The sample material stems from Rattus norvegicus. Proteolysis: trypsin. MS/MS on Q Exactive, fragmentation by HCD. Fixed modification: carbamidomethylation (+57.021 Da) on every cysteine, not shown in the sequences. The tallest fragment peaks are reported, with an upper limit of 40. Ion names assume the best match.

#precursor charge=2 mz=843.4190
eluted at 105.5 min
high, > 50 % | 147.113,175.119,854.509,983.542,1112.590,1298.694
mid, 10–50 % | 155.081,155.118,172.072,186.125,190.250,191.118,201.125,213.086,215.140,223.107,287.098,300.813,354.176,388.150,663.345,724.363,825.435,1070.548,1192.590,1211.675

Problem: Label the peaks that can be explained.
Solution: 175.119 (y1), 854.509 (y7), 983.542 (y8), 1112.590 (y9), 1211.675 (y10), 1298.694 (y11), 172.072 (b2), 287.098 (b3), 388.150 (b4)

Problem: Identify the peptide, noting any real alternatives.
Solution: NGDTSVEEPLLNLER
Conf.: confident, 99%

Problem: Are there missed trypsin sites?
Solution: It has none.

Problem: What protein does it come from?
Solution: SplA/ryanodine receptor domain and SOCS box containing 3 (Mrps34, D4ABM5), residues 211 to 225; the same sequence is also encoded elsewhere (other genes: 1).

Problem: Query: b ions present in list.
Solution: b2, b3 and b4.

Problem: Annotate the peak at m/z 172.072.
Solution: The annotation at m/z 172.072 is b2, which stands for the first 2 residues (NG), charge 1+.